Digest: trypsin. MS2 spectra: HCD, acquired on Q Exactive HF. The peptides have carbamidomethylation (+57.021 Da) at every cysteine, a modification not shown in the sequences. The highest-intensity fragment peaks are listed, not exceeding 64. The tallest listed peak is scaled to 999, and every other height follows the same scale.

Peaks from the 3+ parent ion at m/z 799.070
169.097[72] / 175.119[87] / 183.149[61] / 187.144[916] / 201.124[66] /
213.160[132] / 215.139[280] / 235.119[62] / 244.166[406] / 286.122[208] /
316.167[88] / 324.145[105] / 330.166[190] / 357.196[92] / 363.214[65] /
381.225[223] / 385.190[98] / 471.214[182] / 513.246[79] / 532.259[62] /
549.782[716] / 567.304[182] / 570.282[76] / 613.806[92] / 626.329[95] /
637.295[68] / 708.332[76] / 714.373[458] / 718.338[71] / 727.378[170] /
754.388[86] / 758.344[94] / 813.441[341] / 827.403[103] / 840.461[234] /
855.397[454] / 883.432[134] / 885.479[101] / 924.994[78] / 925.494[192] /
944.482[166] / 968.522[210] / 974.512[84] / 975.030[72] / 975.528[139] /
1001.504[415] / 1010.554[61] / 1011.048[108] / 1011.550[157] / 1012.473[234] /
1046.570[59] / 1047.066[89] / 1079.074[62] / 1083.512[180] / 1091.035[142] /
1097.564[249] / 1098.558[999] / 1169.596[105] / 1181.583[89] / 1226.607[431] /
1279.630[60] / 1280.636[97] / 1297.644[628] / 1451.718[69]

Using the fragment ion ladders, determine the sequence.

Precursor m/z = 799.070, charge = 3+, neutral mass = 2394.188 Da.

For the y series, read from the C-terminus and start from water plus a proton (19.018):
y2 244.166: +225.148 = a gap that may be K + P (this step gives no order)
y3 381.225: +137.059 = H
y4 567.304: +186.079 = W
y5 714.373: +147.069 = F
y6 813.441: +99.068 = V
y7 944.482: +131.041 = M
y8 1001.504: +57.022 = G
y9 1098.558: +97.054 = P
y10 1169.596: +71.038 = A
Going from the last y ion to the whole peptide (MH+): 1225.60 = residues not identified by this step

b series, read from the N-terminus, beginning at a proton (1.007):
b2 215.139: +214.132 = a gap that may be L/I + T (this step gives no order)
b3 330.166: +115.027 = D
b? 727.378: +397.212 = residues not identified by this step
b? 840.461: +113.083 = L/I
b? 968.522: +128.061 = Q
b? 1097.564: +129.042 = E
b? 1226.607: +129.043 = E
b? 1297.644: +71.037 = A
b? 1451.718: +154.074 = a gap that may be G + P (this step gives no order)

The steps fix <214.132>D<397.212>LQEEAPGMVFWH<225.148>, where a mass stands for residues that they leave open. Read L as L or I.

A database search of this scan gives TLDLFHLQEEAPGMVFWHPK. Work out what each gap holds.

TL accounts for the 214.132 gap (calc. 214.132).
LFH accounts for the 397.212 gap (calc. 397.211).
PK accounts for the 225.148 gap (calc. 225.148).
Its calculated mass is 2394.183 Da, and the precursor gives 2394.188.

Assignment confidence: very strong, 99%
Peak assignments: 169.097 -> internal AP; 187.144 -> a2; 215.139 -> b2; 235.119 -> internal HP; 244.166 -> y2; 286.122 -> internal PGM; 324.145 -> internal WH; 330.166 -> b3; 363.214 -> y3-H2O; 381.225 -> y3; 385.190 -> internal PGMV; 471.214 -> internal FWH; 513.246 -> internal DLFH; 532.259 -> internal PGMVF; 549.782 -> y9^2+; 567.304 -> y4; 570.282 -> internal VFWH; 613.806 -> b10^2+; 714.373 -> y5; 718.338 -> internal PGMVFW; 727.378 -> b6; 813.441 -> y6; 840.461 -> b7; 944.482 -> y7; 968.522 -> b8; 1001.504 -> y8; 1091.035 -> y18^2+; 1097.564 -> b9; 1098.558 -> y9; 1169.596 -> y10; 1226.607 -> b10; 1279.630 -> b11-H2O; 1297.644 -> b11; 1451.718 -> b13